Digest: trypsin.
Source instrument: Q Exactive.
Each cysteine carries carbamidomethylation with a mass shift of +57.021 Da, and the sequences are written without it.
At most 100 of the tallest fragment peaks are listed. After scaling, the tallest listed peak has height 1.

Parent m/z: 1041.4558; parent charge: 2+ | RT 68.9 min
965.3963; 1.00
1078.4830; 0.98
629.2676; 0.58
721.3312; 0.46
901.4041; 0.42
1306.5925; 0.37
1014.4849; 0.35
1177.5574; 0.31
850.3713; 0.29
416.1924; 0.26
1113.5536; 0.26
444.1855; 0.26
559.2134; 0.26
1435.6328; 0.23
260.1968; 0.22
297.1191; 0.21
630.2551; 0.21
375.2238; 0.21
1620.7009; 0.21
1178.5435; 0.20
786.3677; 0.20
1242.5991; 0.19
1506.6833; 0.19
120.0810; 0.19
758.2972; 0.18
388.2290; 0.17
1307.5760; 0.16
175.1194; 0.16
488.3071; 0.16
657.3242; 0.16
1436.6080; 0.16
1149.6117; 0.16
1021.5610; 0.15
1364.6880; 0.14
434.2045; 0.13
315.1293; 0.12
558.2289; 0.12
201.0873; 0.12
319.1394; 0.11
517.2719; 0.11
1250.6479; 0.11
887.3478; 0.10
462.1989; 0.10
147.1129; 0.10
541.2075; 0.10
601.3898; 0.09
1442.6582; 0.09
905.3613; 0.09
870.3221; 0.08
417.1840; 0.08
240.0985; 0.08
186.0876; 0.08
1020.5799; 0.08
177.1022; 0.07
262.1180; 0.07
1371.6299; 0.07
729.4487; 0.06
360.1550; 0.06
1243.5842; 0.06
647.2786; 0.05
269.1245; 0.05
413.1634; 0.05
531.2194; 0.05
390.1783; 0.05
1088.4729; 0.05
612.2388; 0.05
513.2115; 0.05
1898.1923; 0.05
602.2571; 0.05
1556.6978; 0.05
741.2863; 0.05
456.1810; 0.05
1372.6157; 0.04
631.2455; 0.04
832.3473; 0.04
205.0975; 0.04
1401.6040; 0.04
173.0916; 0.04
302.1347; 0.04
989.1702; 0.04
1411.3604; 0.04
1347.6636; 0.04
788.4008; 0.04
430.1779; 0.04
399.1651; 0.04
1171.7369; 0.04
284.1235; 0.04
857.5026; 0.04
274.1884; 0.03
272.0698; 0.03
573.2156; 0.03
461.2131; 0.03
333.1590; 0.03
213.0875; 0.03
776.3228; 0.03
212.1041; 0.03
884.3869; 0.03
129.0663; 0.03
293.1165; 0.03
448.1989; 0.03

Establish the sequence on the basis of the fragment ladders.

Precursor neutral mass is 2080.897 Da (m/z 1041.4558, charge state 2+).

The y ions, taken from the C-terminus, build up from water plus a proton (19.018):
y1 175.1194: +156.1016 = R
y2 274.1884: +99.0690 = V
y3 388.2290: +114.0406 = N
y4 517.2719: +129.0429 = E
y6 721.3312: +204.0593 = possibly G + M(+15.99)
y7 850.3713: +129.0401 = E
y8 965.3963: +115.0250 = D
y9 1078.4830: +113.0867 = L/I
y10 1177.5574: +99.0744 = V
y11 1306.5925: +129.0351 = E
y12 1435.6328: +129.0403 = E
y13 1506.6833: +71.0505 = A
Mass difference, last y ion to MH+: 575.22 = a stretch of undetermined residues

From a start of one proton (1.007), the b ions read from the N-terminal end:
b ion 315.1293: +314.1220 = possibly Q + W
b ion 462.1989: +147.0696 = F
b ion 647.2786: +185.0797 = possibly A + N, or G + Q
b ion 776.3228: +129.0442 = E
b ion 905.3613: +129.0385 = E

Across the two ladders, b 462.1989 to the complement of y 1506.6833: 114.03 = N

Result: [314.1220]FNAEEVLDE[204.0593]ENVR, incomplete where a mass is shown. L is written for L/I.

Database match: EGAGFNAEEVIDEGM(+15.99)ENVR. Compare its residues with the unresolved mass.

EGAG weighs 314.123, for the gap of 314.1220.
GM(+15.99) weighs 204.057, for the gap of 204.0593.
The whole peptide comes to 2080.901 Da, against 2080.897 measured.

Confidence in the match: 99%
Marked peaks: imm(F) 120.0810, internal GA 129.0663, internal AE-CO 173.0916, y1 175.1194, internal GF-CO 177.1022, internal NA 186.0876, internal AE 201.0873, internal GF 205.0975, b3-H2O 240.0985, internal FN 262.1180, y2 274.1884, b4-H2O 297.1191, b4 315.1293, internal GFN 319.1394, y3 388.2290, internal AGFN 390.1783, a5 434.2045, b5-H2O 444.1855, b5 462.1989, y4 517.2719, b6-H2O 558.2289, b6-NH3 559.2134, b7-H2O 629.2676, b7-NH3 630.2551, b7 647.2786, y6 721.3312, b8 776.3228, y7-CH4SO 786.3677, y7 850.3713, y15++ 884.3869, b9-H2O 887.3478, y8-CH4SO 901.4041, b9 905.3613, y8 965.3963, y9-CH4SO 1014.4849, y9 1078.4830, y10-CH4SO 1113.5536, y10 1177.5574, y11-CH4SO 1242.5991, y11 1306.5925, y12-CH4SO 1371.6299, y12 1435.6328, y13 1506.6833, y14 1620.7009